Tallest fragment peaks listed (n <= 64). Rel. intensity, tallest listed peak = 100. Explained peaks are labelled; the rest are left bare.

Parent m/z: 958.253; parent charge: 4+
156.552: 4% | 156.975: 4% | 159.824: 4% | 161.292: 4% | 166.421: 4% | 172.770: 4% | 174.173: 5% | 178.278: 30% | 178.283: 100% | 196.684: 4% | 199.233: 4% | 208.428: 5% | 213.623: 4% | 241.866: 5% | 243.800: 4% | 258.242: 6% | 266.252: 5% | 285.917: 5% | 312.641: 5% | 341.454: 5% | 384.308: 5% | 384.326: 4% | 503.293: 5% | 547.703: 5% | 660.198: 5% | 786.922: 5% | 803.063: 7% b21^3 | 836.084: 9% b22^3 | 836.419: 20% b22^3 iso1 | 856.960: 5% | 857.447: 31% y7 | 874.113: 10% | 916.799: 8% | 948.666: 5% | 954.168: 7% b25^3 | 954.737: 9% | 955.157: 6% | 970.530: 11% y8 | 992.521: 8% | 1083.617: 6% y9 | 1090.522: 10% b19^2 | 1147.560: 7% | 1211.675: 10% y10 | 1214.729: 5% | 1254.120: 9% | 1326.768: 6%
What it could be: {"LAAPLNKQDFHM[Oxidation]PIDSEQQINVIQIIPNQLETR": "possible"}
Measured neutral mass: 3828.983 Da

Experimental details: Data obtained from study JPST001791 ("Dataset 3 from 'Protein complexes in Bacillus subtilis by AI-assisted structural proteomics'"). The origin of the sample is Bacillus subtilis subsp. subtilis str. 168. Digestion enzyme: trypsin. Source instrument: Orbitrap Fusion Lumos.